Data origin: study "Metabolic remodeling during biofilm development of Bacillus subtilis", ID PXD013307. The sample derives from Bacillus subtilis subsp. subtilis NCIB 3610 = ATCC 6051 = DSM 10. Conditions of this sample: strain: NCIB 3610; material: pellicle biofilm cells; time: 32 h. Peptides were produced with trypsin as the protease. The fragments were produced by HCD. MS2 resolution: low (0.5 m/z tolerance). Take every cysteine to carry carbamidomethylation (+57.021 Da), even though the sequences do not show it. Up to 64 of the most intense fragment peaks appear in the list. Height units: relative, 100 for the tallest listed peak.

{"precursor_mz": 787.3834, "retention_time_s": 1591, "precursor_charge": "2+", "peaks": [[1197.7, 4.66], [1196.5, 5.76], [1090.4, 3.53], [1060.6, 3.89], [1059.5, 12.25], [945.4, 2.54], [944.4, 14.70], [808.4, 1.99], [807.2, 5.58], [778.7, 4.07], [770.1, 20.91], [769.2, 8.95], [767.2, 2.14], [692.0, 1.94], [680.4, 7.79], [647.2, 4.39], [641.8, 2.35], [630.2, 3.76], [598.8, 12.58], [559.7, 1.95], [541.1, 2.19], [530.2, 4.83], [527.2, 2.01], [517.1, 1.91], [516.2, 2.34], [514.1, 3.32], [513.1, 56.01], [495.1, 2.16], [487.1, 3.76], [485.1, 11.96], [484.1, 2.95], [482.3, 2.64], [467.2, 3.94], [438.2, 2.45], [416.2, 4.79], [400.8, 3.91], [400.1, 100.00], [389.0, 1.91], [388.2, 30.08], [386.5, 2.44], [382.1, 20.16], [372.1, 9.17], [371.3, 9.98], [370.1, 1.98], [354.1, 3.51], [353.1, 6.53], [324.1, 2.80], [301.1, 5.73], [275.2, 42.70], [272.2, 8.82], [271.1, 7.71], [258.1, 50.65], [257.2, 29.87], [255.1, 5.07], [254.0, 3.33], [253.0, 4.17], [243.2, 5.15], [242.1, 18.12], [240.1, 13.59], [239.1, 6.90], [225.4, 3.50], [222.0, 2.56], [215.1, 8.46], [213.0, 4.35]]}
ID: TLYHDHCYIVPR
Match confidence: probable, 90%
Modified residues: only the fixed ones
Measured neutral mass: 1572.752 Da
Fragment annotation: 944.4 is y7, 598.8 is y9++, 1059.5 is y8, 371.3 is y3, 272.2 is y2, 215.1 is b2, 680.4 is y10++, 1196.5 is y9, 255.1 is y2-NH3, 530.2 is y8++, 1197.7 is y9 iso1, 647.2 is y5, 467.2 is y4-NH3, 1060.6 is y8 iso1, 630.2 is b5, 1090.4 is b8, 945.4 is y7 iso1